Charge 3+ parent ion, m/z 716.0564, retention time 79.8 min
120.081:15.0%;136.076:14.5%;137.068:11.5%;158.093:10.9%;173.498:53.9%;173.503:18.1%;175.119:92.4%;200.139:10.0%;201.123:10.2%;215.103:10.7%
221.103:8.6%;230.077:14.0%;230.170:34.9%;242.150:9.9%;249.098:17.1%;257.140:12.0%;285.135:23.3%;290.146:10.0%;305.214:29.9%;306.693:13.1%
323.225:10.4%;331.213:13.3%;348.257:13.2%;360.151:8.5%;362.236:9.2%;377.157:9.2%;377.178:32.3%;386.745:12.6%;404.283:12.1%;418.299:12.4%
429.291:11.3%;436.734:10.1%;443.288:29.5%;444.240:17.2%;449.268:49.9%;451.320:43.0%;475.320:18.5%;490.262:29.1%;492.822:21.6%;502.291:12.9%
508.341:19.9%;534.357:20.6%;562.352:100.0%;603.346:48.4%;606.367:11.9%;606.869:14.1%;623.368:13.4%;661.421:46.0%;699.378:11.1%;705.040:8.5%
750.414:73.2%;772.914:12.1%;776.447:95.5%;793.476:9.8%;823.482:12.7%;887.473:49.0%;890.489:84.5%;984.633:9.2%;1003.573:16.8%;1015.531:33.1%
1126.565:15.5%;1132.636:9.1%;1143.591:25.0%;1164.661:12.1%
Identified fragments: 120.081 immonium F; 158.093 y1-NH3; 175.119 y1; 201.123 int. SL; 215.103 int. VD; 230.077 int. DN; 242.150 int. IQ; 257.140 int. HF-CO; 285.135 int. HF; 290.146 y2; 305.214 intact tag; 360.151 y3-NH3; 362.236 b1; 377.178 y3; 444.240 y7++; 449.268 b2; 490.262 y4; 534.357 a3; 562.352 b3; 603.346 y5; 661.421 b4; 750.414 y6; 776.447 b5; 887.473 y7; 890.489 b6; 1003.573 b7; 1015.531 y8; 1126.565 y9-NH3; 1143.591 y9
Proposed peptides:
1. (tmtpro)-GSLVDNIQQHFLLSDR (almost certain)
Molecular formula: C88[13C]7H153N25[15N]2O29
Theoretical neutral mass: 2145.1503 Da
Precursor mass error: -1.4 ppm
Cleavages seen: 15 of 15
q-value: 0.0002
Order not shown by the fragments: none

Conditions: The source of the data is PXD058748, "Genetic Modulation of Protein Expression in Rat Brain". The sample was obtained from Rattus norvegicus. The sample: material: whole brain. The protein sample was treated with trypsin for digestion. Note that the data were acquired on Orbitrap Fusion with HCD fragmentation.